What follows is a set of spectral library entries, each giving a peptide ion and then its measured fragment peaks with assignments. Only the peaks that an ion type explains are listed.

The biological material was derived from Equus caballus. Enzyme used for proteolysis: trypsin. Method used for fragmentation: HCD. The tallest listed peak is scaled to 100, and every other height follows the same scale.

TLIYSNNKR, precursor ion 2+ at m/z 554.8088
175.1192 44 y1
187.1439 100 a2
215.1385 47 b2
601.3012 6 y5-17
618.3299 36 y5
764.3722 6 y6-17
781.3932 79 y6
894.4759 43 y7
Probability correct: 0.99

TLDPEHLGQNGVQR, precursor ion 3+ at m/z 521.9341
175.1192 10 y1
185.0923 4 internal-DP-28
187.1443 100 a2
199.1080 3 internal-PE-28
213.0875 3 internal-DP
215.1394 12 b2
223.1557 8 internal-HL-28
227.1026 3 internal-PE
249.0983 7 internal-EH-18
251.1505 9 internal-HL
267.1091 8 internal-EH
286.1505 4 y2-17
303.1775 4 y2
330.1665 3 b3
364.1617 11 internal-PEH
459.2703 5 y4
477.2458 3 internal-PEHL
479.1876 5 internal-DPEH
504.7711 18 y9^2
573.3118 8 y5
609.3083 3 y11-17^2
617.8187 15 y11^2
675.3312 4 y12^2
701.3696 5 y6
741.3647 7 y7-17
758.3912 59 y7
854.4521 4 y8-17
871.4753 37 y8
1008.5340 12 y9
1137.5768 4 y10
Probability correct: 0.99

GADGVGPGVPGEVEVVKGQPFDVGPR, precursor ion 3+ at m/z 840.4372
155.0818 41 internal-GP
175.1191 17 y1
212.1034 33 internal-GPG
226.1188 16 internal-QP
244.0928 21 b3
284.1245 42 internal-PGE
301.1143 41 b4
372.1885 39 a5
383.1934 36 internal-VPGE
400.1846 17 b5
428.2620 86 y4
512.2354 31 internal-PGEVE
611.3047 39 internal-PGEVEV
692.3407 15 b9-18
787.4103 54 y7
905.4795 100 y17^2
972.4899 97 y9
1032.0548 18 y20^2
1060.5684 21 y21^2
1100.5841 68 y10
1199.6573 43 y11
1298.7267 22 y12
1809.9534 35 y17
Probability correct: 0.99